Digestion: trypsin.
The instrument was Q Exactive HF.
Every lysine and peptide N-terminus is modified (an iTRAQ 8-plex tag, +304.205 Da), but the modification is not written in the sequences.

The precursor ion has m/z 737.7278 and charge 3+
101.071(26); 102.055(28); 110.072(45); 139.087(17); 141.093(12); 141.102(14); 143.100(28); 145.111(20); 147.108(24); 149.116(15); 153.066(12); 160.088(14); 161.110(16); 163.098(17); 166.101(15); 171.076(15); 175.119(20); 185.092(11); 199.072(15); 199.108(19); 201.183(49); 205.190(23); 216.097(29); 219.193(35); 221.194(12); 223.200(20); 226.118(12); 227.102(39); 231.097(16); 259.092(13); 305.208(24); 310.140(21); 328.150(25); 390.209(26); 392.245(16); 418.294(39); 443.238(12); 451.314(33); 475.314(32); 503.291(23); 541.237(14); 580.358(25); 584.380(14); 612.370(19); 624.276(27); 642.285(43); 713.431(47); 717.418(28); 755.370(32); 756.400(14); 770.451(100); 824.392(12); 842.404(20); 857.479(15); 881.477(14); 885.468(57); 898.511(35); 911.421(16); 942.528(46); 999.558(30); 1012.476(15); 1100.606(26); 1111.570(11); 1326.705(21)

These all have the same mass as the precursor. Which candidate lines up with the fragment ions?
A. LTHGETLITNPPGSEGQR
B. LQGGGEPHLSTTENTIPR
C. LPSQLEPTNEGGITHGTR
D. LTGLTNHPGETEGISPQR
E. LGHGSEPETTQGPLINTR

Option E, LGHGSEPETTQGPLINTR. b and y ions matched in the spectrum: 3 for A, 3 for B, 2 for C, 2 for D and 15 for E.

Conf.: 99%
Identified fragments:
* 175.119 = y(1)
* 390.209 = y(3)
* 503.291 = y(4)
* 713.431 = y(6)
* 770.451 = y(7)
* 898.511 = y(8)
* 999.558 = y(9)
* 1100.606 = y(10)
* 1326.705 = y(12)
* 418.294 = b(1)
* 475.314 = b(2)
* 612.370 = b(3)
* 885.468 = b(6)
* 443.238 = b(6)^2+
* 1111.570 = b(8)
* 881.477 = y(8)-NH3
* 584.380 = a(3)
* 857.479 = a(6)
* 310.140 = int(PET-H2O)
* 328.150 = int(PET)
* 101.071 = imm. Q
* 102.055 = imm. E
* 110.072 = imm. H